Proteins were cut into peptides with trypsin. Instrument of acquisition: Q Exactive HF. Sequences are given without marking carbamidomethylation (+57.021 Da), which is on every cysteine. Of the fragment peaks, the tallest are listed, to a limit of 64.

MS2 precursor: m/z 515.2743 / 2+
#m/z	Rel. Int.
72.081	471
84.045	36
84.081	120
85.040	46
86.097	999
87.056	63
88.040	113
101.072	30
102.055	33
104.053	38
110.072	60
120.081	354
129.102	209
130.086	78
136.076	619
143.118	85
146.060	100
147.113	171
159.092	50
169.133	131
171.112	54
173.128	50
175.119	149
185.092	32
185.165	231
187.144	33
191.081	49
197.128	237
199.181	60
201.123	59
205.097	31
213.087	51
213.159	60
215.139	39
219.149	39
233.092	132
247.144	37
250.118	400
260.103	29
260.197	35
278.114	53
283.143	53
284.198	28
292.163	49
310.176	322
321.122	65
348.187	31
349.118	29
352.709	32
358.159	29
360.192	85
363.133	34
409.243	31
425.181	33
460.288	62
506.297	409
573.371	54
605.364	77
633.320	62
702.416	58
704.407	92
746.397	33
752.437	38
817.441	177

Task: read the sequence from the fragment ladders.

Charge 2+ and m/z 515.2743 put the neutral mass of the precursor at 1028.534 Da.

y series | from C-terminus | start H2O + H+ (19.018):
y1 147.113: +128.095 = K
y2 310.176: +163.063 = Y
y3 409.243: +99.067 = V
y4 506.297: +97.054 = P
y5 605.364: +99.067 = V
y6 752.437: +147.073 = F
MH+ - last y ion: 277.10 = a gap consistent with N + Y

b-ion series, N-terminus onward, starting at 1.007 (a proton):
b2 278.114: +277.107 = a gap consistent with N + Y
b3 425.181: +147.067 = F

Together the steps give [277.107 Da]FVPVYK, with each open stretch written as its mass.

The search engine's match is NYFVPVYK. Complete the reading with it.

NY weighs 277.106, for the gap of 277.107.
Whole peptide: calculated 1028.533 Da, measured 1028.534.

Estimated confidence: 0.99
Identified fragments: imm V = 72.081; imm K-NH3 = 84.081; a1+ = 87.056; imm F = 120.081; y1-H2O+ = 129.102; y1-NH3+ = 130.086; imm Y = 136.076; y1+ = 147.113; int VP-CO = 169.133; int VP = 197.128; int FV-CO = 219.149; int FV = 247.144; a2+ = 250.118; b2-H2O+ = 260.103; b2+ = 278.114; y2-H2O+ = 292.163; y2+ = 310.176; int PVY = 360.192; y3+ = 409.243; b3+ = 425.181; y4+ = 506.297; y5+ = 605.364; y6+ = 752.437